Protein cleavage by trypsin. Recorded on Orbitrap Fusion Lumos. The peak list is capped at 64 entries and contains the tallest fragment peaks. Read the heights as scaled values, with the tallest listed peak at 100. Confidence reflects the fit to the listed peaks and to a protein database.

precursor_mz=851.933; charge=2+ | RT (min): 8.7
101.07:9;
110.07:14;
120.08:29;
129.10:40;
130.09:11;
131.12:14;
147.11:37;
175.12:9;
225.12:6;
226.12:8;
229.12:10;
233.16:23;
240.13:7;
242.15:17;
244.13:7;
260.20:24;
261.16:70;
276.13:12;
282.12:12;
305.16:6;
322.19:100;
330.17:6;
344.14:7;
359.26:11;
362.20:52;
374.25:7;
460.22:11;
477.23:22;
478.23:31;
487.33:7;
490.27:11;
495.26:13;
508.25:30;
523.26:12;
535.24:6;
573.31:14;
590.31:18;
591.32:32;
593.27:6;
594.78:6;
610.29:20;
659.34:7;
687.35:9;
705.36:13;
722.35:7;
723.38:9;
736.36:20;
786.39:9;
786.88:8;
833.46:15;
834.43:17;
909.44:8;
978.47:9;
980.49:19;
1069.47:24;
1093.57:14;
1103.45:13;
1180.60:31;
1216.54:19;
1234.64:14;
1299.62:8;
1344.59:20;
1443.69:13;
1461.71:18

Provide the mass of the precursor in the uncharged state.
The calculation (m/z − 1.00728) × 2 returns 1701.851 Da.

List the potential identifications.
IQSGHSLEGC[+57.0215]FQVIK (prob. 0.99)

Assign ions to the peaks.
129.10: y1-H2O; 147.11: y1; 1180.60: y10; 120.08: imm F; 260.20: y2; 1069.47: b10; 610.29: b6; 1344.59: b12; 980.49: y8; 1216.54: b11; 1461.71: y13; 242.15: b2; 110.07: imm H; 1093.57: y9; 705.36: b7-H2O; 495.26: a5; 282.12: int(SGH); 523.26: b5; 359.26: y3; 130.09: y1-NH3; 723.38: b7; 101.07: imm Q; 786.39: y14-H2O^2+; 786.88: y14-NH3^2+; 909.44: b9; 659.34: y11^2+; 722.35: b13^2+; 487.33: y4; 225.12: b2-NH3; 535.24: b10^2+; 593.27: b6-NH3; 330.17: int(SLE)

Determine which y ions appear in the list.
y1, y2, y3, y4, y8, y9, y10, y11 and y13.

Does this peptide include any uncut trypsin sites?
No missed cleavages.

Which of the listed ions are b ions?
b2, b5, b6, b7, b9, b10, b11, b12 and b13.